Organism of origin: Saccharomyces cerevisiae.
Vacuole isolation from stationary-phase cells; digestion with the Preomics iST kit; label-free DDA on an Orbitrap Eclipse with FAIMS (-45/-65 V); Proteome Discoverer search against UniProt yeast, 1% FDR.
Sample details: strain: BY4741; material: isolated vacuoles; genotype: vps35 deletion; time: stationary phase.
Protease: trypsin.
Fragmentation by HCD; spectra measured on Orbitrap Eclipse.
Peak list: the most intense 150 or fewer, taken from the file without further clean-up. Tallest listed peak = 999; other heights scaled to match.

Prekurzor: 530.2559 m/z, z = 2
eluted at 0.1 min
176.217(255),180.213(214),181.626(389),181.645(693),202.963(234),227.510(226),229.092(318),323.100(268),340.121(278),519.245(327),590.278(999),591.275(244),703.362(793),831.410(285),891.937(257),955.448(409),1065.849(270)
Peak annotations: 519.245 [y4+]; 590.278 [y5+ +A]; 703.362 [y6+ +I]; 831.410 [y7+ +Q]; 229.092 [b2+ +NN]; 340.121 [b3-NH3+]
Call: NNQIANEEK
How sure: 99%
Monoisotopic mass: 1058.4993 Da; Explained intensity: 46%; Cleavages seen: 4 of 8; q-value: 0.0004; Protein: Vacuolar aminopeptidase 1 (APE1, P14904); Position in protein: 25-33; Neutral mass: 1058.497 Da; Stretches of unproven order: N6-K9